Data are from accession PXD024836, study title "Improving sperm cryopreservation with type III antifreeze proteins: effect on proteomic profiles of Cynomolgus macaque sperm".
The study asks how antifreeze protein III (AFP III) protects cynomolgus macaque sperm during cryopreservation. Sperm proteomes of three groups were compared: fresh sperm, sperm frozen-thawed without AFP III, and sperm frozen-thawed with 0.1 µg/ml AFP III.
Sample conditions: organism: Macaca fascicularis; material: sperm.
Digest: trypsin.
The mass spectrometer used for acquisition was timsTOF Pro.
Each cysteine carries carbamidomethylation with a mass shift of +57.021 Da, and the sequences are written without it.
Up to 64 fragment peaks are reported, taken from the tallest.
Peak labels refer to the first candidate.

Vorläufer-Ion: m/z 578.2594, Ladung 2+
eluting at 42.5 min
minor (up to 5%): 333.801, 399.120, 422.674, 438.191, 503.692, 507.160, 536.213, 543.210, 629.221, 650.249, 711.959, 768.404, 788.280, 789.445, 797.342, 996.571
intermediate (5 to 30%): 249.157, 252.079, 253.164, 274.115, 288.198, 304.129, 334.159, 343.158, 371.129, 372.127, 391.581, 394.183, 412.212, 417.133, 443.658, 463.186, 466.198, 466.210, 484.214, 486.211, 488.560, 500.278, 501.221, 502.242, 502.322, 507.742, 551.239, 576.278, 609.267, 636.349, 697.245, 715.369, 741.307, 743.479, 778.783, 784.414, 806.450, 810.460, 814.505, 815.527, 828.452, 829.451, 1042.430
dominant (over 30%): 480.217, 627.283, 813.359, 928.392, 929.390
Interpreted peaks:
- 343.158: b3
- 463.186: y4-NH3
- 480.217: y4
- 609.267: y5-H2O
- 627.283: y5
- 813.359: y6
- 928.392: y7
- 929.390: y7 M+1
- 1042.430: y8
Sequence: LNDWFSSMR
How sure: confident, 99%
Modified residues: none
Elemental formula: C51H74N14O15S
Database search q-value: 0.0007
Neutral mass: 1154.504 Da